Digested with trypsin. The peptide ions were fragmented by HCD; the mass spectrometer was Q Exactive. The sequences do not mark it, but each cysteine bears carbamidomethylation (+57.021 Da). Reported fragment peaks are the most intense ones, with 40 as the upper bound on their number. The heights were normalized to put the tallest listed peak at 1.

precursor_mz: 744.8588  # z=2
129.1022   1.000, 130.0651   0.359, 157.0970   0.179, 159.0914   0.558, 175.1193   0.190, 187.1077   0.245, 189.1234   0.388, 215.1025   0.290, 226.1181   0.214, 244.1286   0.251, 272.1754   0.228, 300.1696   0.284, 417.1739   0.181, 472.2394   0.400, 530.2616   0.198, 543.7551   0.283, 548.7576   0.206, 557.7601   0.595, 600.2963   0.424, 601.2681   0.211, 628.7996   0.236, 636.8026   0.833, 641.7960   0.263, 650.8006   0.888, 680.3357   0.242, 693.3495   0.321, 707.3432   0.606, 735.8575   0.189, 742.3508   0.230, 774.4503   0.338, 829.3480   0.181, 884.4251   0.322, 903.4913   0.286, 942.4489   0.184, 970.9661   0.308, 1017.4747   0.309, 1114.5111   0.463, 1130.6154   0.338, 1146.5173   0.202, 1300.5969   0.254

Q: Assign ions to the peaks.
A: {"189.1234": "y2 +LG", "742.3508": "y6", "1017.4747": "y9 +GAF", "1146.5173": "y10 +E", "215.1025": "b2 +VD", "472.2394": "b4 +KE", "600.2963": "b6 +GA", "884.4251": "b8 +FH", "1114.5111": "b10 +TE", "557.7601": "b10++", "1300.5969": "b11 +W", "650.8006": "b11++", "707.3432": "b12++ +L", "942.4489": "y8-H2O", "628.7996": "y11-H2O++", "548.7576": "b10-H2O++", "641.7960": "b11-H2O++", "187.1077": "a2", "735.8575": "parent-H2O++", "244.1286": "internal DK", "272.1754": "internal WL-CO", "300.1696": "internal WL", "417.1739": "internal TEW", "530.2616": "internal TEWL", "159.0914": "immonium W"}

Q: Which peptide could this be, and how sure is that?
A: VDKEGAFHTEWLG
Posterior probability: 0.99